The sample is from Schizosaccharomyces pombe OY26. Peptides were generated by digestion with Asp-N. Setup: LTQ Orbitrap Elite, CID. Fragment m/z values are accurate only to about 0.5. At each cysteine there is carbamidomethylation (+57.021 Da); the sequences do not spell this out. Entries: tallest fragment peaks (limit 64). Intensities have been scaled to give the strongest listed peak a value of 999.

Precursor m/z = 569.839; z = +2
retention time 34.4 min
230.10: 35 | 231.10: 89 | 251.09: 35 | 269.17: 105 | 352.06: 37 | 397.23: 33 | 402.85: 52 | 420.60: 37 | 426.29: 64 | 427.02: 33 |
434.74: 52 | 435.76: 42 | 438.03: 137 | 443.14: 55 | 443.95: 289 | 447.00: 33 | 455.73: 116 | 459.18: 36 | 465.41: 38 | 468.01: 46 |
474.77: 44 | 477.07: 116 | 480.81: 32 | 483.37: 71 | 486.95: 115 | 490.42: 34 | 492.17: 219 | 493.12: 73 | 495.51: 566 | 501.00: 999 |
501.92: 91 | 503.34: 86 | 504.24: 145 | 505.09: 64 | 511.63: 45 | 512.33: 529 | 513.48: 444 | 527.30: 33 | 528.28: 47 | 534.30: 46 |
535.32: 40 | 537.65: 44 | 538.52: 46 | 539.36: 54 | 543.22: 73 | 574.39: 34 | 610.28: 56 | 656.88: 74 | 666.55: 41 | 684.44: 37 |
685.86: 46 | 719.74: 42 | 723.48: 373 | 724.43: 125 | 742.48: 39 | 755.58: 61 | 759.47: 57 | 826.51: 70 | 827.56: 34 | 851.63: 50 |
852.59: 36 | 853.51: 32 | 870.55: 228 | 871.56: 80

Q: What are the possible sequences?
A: {"DATKGLRKHL": "high, 99%"}

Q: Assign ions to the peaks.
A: 269.17 (y2) | 397.23 (y3) | 666.55 (y5) | 723.48 (y6) | 851.63 (y7) | 477.07 (y8^2+) | 512.33 (y9^2+) | 742.48 (b7) | 870.55 (b8) | 503.34 (y9-H2O^2+) | 871.56 (b8 isotope)